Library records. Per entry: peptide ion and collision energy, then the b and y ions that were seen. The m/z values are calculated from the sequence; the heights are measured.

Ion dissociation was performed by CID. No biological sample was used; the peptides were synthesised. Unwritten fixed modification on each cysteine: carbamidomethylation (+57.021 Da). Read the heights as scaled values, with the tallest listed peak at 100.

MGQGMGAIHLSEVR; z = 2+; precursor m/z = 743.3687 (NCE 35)
274.187(41)(y2+) 317.128(9)(b3+) 374.149(6)(b4+) 403.230(9)(y3+) 427.248(16)(y7++)
442.199(4)(b9++) 462.767(3)(y8++) 490.262(48)(y4+) 491.277(13)(y9++) 498.741(15)(b10++)
505.190(6)(b5+) 542.257(3)(b11++) 556.798(8)(y10++) 562.211(11)(b6+) 585.308(34)(y11++)
603.346(46)(y5+) 606.779(16)(b12++) 633.248(9)(b7+) 649.338(14)(y12++) 656.313(10)(b13++)
677.848(44)(y13++) 853.489(59)(y7+) 883.391(29)(b9+) 924.526(27)(y8+) 981.548(100)(y9+)
996.475(48)(b10+) 1083.507(10)(b11+) 1112.588(27)(y10+) 1169.609(30)(y11+) 1212.550(44)(b12+)
1311.618(18)(b13+)

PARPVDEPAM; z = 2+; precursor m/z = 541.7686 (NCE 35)
169.097(7)(b2+) 221.095(7)(y2+) 318.148(43)(y3+) 325.198(12)(b3+) 383.198(6)(b7++)
431.725(52)(b8++) 447.191(7)(y4+) 457.724(1)(y8++) 467.243(100)(b9++) 493.242(3)(y9++)
521.319(8)(b5+) 562.218(1)(y5+) 636.346(25)(b6+) 758.339(11)(y7+) 765.389(67)(b7+)
914.440(5)(y8+) 933.479(19)(b9+)

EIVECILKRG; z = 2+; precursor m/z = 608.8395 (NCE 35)
232.140(15)(y2+) 243.134(15)(b2+) 342.202(5)(b3+) 360.235(27)(y3+) 373.721(22)(y6++)
438.242(15)(y7++) 471.245(5)(b4+) 473.319(41)(y4+) 487.776(100)(y8++) 544.318(20)(y9++)
571.324(41)(b9++) 586.404(27)(y5+) 631.276(2)(b5+) 744.360(7)(b6+) 746.434(61)(y6+)
857.444(7)(b7+) 875.477(61)(y7+) 974.545(39)(y8+)

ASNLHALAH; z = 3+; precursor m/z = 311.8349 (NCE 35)
156.077(3)(y1+) 159.076(13)(b2+) 262.135(4)(b5++) 274.651(4)(y5++) 331.193(6)(y6++)
340.198(1)(y3+) 388.214(100)(y7++) 389.714(4)(b8++) 411.235(4)(y4+) 431.730(76)(y8++)
548.294(2)(y5+)

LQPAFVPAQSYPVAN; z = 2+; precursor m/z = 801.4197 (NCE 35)
400.219(9)(y4+) 410.240(1)(b4+) 557.308(11)(b5+) 563.282(3)(y5+) 650.314(4)(y6+)
656.377(100)(b6+) 753.429(2)(b7+) 778.373(3)(y7+) 824.466(2)(b8+) 946.463(100)(y9+)
952.525(6)(b9+) 1039.557(2)(b10+) 1045.531(12)(y10+) 1192.600(1)(y11+) 1202.620(13)(b11+)
1398.742(2)(b13+)

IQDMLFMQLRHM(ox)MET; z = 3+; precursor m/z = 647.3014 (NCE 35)
242.150(5)(b2+) 357.177(1)(b3+) 531.247(4)(y8++) 596.767(3)(y9++) 601.301(2)(b5+)
638.831(3)(b10++) 670.301(3)(y10++) 726.843(6)(y11++) 780.878(2)(b12++) 792.364(9)(y12++)
846.398(5)(b13++) 849.877(100)(y13++) 910.919(4)(b14++) 913.906(19)(y14++)

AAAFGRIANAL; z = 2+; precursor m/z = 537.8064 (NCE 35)
203.139(8)(y2+) 214.119(8)(b3+) 317.182(17)(y3+) 329.206(1)(y6++) 344.200(1)(b7++)
357.716(5)(y7++) 361.187(8)(b4+) 379.719(2)(b8++) 388.219(7)(y4+) 418.208(3)(b5+)
431.251(11)(y8++) 436.741(32)(b9++) 466.769(52)(y9++) 472.259(100)(b10++) 501.303(12)(y5+)
502.288(9)(y10++) 574.310(10)(b6+) 657.404(6)(y6+) 687.394(20)(b7+) 714.426(37)(y7+)
758.431(51)(b8+) 861.494(17)(y8+) 872.474(26)(b9+) 932.531(8)(y9+) 943.511(8)(b10+)

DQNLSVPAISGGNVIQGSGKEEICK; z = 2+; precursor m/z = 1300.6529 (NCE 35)
420.228(2)(y3+) 471.220(3)(b4+) 549.270(3)(y4+) 558.252(2)(b5+) 657.320(2)(b6+)
678.313(4)(y5+) 788.393(1)(y15++) 806.408(2)(y6+) 831.909(2)(y16++) 863.429(7)(y7+)
888.451(2)(y17++) 938.494(3)(b9+) 950.461(5)(y8+) 972.496(67)(y19++) 1007.483(24)(y9+)
1022.031(14)(y20++) 1065.547(15)(y21++) 1122.089(9)(y22++) 1135.541(7)(y10+) 1179.110(10)(y23++)
1227.600(3)(b24++) 1243.139(32)(y24++) 1248.625(19)(y11+) 1347.694(5)(y12+) 1352.680(2)(b14+)
1461.737(3)(y13+) 1465.765(2)(b15+) 1518.758(5)(y14+) 1575.780(18)(y15+) 1593.823(2)(b16+)
1662.812(42)(y16+) 1775.896(9)(y17+) 1846.933(3)(y18+) 1943.985(100)(y19+)

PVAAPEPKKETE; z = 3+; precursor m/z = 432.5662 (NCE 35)
197.128(6)(b2+) 268.166(3)(b3+) 339.203(6)(b4+) 366.200(30)(y6++) 378.151(3)(y3+)
395.727(6)(b8++) 479.248(10)(y8++) 506.246(4)(y4+) 514.767(12)(y9++) 524.295(3)(b10++)
550.285(100)(y10++) 565.298(10)(b6+) 574.819(3)(b11++) 599.819(27)(y11++) 634.341(1)(y5+)
731.393(5)(y6+)

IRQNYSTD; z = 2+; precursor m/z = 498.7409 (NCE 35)
235.092(40)(y2+) 270.192(7)(b2+) 322.124(29)(y3+) 338.182(2)(b5++) 381.698(3)(b6++)
398.251(5)(b3+) 432.222(59)(b7++) 442.199(1)(y7++) 485.188(8)(y4+) 512.294(12)(b4+)
599.231(4)(y5+) 675.357(100)(b5+) 727.289(6)(y6+) 762.389(88)(b6+) 863.437(16)(b7+)
883.390(2)(y7+)

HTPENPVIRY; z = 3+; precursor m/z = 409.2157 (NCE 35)
169.595(2)(y2++) 182.081(8)(y1+) 226.137(2)(y3++) 233.108(3)(b4++) 239.114(4)(b2+)
290.130(5)(b5++) 324.197(80)(y5++) 338.182(30)(y2+) 381.219(12)(y6++) 388.190(73)(b7++)
444.732(3)(b8++) 451.266(100)(y3+) 465.209(10)(b4+) 494.267(1)(y8++) 522.783(7)(b9++)
550.335(15)(y4+) 579.252(38)(b5+) 647.388(12)(y5+)

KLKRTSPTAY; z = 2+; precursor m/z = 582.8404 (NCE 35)
182.081(2)(y1+) 242.186(1)(b2+) 253.118(3)(y2+) 354.166(1)(y3+) 357.735(1)(b6++)
370.281(1)(b3+) 398.203(2)(y7++) 406.261(1)(b7++) 451.219(12)(y4+) 456.785(18)(b8++)
462.251(2)(y8++) 492.303(100)(b9++) 518.793(14)(y9++) 526.382(4)(b4+) 538.251(4)(y5+)
627.430(2)(b5+) 714.462(8)(b6+) 795.400(7)(y7+) 923.495(15)(y8+) 983.600(5)(b9+)
1036.579(11)(y9+)